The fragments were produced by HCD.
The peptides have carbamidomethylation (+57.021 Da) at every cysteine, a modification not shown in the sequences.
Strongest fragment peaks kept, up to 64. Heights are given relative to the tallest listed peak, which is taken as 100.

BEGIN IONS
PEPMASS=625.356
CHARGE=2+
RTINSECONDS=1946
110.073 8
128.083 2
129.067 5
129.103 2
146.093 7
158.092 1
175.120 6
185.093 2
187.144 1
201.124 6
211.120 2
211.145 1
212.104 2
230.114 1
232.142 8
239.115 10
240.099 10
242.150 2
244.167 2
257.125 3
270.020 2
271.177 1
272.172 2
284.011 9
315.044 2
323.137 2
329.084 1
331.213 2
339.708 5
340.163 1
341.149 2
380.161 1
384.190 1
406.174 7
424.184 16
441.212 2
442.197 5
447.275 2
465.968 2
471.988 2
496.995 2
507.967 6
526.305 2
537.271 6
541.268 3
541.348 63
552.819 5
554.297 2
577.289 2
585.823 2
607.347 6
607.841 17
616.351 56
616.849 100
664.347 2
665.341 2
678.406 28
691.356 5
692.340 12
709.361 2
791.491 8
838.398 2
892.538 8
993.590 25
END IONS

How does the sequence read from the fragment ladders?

Precursor m/z 625.356, charge 2+, neutral mass 1248.697 Da.

y ladder, read from the C-terminal end, beginning with water plus a proton (19.018):
y1 175.120: +156.102 = R
y2 232.142: +57.022 = G
y3 331.213: +99.071 = V
y5 541.348: +210.135 = tentatively L/I + P, order unknown
y6 678.406: +137.058 = H
y7 791.491: +113.085 = L/I
y8 892.538: +101.047 = T
y9 993.590: +101.052 = T
What is left from the last y ion to MH+: 256.11 = possibly Q + Q

b ladder, read from the N-terminal end, beginning with a proton (1.007):
b2 257.125: +256.118 = possibly Q + Q
b? 709.361: +452.236 = an unread stretch

Partial sequence: <256.118>TTLH<210.135>VGR. Any L could be I.

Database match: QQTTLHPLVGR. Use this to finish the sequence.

QQ weighs 256.117, for the gap of 256.118.
PL weighs 210.137, for the gap of 210.135.
Whole peptide: calculated 1248.694 Da, measured 1248.697.

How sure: very high, 99%
Assignments: [(175.120, "y1 +R"), (232.142, "y2 +G"), (331.213, "y3 +V"), (541.348, "y5 +PL"), (271.177, "y5^2"), (678.406, "y6 +H"), (339.708, "y6^2"), (791.491, "y7 +L"), (892.538, "y8 +T"), (993.590, "y9 +T"), (257.125, "b2 +QQ"), (709.361, "b6"), (158.092, "y1-NH3"), (552.819, "y10-NH3^2"), (239.115, "b2-H2O"), (240.099, "b2-NH3"), (340.163, "b3-H2O"), (341.149, "b3-NH3"), (441.212, "b4-H2O"), (442.197, "b4-NH3"), (554.297, "b5-H2O"), (691.356, "b6-H2O"), (692.340, "b6-NH3"), (616.351, "precursor-H2O^2"), (616.849, "precursor-NH3^2"), (211.145, "PL internal"), (212.104, "QT-H2O internal"), (230.114, "QT internal"), (447.275, "HPLV internal"), (110.073, "H immonium")]